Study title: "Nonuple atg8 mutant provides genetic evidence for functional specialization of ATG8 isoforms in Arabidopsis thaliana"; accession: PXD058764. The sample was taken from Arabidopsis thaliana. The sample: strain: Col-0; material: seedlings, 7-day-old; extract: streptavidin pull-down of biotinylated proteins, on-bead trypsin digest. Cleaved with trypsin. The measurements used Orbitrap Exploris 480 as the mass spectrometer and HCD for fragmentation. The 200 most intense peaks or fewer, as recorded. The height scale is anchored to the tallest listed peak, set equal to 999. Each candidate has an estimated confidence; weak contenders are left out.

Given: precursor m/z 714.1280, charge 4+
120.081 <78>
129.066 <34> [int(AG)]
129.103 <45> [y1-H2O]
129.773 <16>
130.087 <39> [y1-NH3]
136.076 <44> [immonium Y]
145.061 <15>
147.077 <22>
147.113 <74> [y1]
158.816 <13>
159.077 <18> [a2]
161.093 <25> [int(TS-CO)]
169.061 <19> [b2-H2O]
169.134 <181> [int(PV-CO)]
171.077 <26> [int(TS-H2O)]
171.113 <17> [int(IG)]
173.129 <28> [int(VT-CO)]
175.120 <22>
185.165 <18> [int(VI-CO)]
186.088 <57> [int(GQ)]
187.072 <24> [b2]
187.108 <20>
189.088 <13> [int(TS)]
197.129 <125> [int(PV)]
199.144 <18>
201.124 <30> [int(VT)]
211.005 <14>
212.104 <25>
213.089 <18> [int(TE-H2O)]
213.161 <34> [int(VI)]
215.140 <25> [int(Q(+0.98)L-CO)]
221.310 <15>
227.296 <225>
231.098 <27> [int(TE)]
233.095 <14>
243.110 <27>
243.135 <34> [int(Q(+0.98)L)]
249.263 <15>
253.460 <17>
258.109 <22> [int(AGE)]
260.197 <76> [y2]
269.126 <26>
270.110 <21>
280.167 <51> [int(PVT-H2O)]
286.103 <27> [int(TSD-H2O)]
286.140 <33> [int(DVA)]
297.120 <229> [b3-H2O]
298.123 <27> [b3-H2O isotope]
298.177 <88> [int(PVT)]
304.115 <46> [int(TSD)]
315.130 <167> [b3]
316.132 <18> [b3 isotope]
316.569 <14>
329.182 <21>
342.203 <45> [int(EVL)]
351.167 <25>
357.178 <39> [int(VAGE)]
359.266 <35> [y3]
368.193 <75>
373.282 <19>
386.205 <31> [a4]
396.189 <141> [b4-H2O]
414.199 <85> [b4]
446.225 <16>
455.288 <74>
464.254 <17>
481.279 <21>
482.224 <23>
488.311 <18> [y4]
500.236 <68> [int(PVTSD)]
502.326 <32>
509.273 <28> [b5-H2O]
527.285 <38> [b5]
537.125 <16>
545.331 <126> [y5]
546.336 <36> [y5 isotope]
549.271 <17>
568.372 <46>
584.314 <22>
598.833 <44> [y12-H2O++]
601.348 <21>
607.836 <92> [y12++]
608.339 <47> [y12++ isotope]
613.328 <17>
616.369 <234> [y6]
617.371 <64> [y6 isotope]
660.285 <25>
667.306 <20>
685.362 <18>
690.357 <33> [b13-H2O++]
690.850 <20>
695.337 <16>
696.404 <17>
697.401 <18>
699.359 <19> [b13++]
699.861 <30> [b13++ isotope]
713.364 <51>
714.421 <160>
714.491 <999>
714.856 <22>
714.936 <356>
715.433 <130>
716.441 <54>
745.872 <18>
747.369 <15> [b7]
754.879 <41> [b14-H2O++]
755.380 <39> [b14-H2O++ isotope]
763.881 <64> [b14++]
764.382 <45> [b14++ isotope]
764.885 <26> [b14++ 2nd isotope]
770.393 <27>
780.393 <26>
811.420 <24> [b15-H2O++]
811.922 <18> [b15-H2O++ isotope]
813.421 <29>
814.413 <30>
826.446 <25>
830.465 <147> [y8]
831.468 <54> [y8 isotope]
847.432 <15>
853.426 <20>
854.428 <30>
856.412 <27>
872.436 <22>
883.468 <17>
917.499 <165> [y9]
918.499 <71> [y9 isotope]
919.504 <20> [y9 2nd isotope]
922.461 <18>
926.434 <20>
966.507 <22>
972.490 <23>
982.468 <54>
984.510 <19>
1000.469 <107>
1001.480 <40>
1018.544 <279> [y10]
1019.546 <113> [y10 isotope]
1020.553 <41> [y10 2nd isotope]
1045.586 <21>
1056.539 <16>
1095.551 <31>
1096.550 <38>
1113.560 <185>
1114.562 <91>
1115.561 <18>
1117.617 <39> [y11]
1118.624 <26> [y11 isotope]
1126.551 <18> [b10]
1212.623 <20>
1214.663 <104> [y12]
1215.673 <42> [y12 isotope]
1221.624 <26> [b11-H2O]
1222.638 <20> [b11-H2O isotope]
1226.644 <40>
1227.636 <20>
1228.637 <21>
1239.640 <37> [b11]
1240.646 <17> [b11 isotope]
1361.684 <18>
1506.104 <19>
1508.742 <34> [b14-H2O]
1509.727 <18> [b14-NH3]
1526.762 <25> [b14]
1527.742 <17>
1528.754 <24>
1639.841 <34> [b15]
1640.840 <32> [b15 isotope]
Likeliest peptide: EGQVIGYLHQ(+0.98)LGTELPVTSDVAGEVLK
Confidence in the match: 90%
Elemental formula: C127H205N31O43
Calculated mass: 2852.4808 Da
Precursor error: +0.7 ppm
Bonds covered: 20 of 26